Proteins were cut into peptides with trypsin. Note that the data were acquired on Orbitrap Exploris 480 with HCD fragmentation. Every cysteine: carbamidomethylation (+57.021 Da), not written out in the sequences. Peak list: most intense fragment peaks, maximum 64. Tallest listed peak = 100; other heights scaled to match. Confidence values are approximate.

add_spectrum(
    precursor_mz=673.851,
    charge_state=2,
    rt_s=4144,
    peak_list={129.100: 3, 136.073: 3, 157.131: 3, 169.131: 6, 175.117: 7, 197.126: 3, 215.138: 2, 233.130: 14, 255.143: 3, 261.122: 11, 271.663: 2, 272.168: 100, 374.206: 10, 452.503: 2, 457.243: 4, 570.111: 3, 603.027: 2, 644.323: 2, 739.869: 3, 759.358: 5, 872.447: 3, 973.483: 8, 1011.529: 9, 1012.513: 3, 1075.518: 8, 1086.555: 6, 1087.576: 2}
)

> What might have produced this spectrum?
1) M[Oxidation]LLTLDEKDPR (almost certain)

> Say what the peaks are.
175.117 [y1], 272.168 [y2], 644.323 [y5], 759.358 [y6], 872.447 [y7], 973.483 [y8], 1086.555 [y9], 261.122 [b2], 374.206 [b3], 1075.518 [b9], 255.143 [y2-NH3], 197.126 [b2-CH4SO], 457.243 [b4-H2O], 1011.529 [b9-CH4SO], 233.130 [a2], 215.138 [int(LT)]

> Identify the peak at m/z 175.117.
The identity of the m/z 175.117 peak is y1: the last residue (R), charge 1+.

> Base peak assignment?
The ion y2 accounts for m/z 272.168: the last 2 residues (PR), charge 1+.

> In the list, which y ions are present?
y1, y2, y5, y6, y7, y8 and y9.